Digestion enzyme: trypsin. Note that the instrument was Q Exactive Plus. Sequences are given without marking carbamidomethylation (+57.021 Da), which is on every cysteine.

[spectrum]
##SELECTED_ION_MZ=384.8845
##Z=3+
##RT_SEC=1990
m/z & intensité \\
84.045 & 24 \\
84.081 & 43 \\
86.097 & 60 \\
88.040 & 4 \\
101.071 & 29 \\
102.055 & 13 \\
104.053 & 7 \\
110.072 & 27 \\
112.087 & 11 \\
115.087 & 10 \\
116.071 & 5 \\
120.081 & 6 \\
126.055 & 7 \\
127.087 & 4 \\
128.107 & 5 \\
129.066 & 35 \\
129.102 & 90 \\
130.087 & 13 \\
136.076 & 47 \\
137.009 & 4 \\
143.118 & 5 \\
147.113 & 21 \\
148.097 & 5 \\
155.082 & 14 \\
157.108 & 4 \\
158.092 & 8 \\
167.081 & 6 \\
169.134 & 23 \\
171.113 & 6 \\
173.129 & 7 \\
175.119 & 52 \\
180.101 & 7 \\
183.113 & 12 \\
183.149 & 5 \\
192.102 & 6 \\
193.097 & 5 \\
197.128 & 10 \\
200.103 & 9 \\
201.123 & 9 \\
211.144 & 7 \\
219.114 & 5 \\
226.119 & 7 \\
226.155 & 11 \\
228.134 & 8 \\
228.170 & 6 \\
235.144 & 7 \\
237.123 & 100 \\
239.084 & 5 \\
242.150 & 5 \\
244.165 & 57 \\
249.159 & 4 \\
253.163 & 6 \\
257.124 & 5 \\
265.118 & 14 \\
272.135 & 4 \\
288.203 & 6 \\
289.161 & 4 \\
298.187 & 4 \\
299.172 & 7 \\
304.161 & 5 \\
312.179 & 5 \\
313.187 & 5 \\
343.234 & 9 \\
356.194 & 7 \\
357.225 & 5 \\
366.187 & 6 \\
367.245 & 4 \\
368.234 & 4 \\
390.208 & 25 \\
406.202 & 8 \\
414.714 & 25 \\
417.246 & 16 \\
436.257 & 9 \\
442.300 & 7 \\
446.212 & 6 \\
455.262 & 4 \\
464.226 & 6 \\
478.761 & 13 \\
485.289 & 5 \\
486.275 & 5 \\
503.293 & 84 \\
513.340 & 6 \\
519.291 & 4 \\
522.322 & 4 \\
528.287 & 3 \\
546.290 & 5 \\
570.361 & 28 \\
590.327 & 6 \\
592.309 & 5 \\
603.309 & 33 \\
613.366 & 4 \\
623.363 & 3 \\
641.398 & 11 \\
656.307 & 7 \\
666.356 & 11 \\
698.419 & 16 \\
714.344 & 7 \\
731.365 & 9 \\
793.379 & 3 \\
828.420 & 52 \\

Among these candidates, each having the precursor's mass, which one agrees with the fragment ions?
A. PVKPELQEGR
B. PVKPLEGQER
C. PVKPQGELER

C, namely PVKPQGELER.

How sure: 0.99
Ion assignments: Imm-E-H2O = 84.045, Imm-K-NH3 = 84.081, Imm-L/I = 86.097, Imm-Q = 101.071, Imm-E = 102.055, Imm-R-NH3 = 112.087, y1-H2O = 157.108, y1-NH3 = 158.092, a2 = 169.134, y1 = 175.119, b2 = 197.128, y2 = 304.161, y6++ = 366.187, y7-NH3++ = 406.202, y7++ = 414.714, y3 = 417.246, y8++ = 478.761, y9-H2O++ = 519.291, y4 = 546.290, b6-NH3 = 590.327, y5 = 603.309, y6-NH3 = 714.344, y6 = 731.365, y7 = 828.420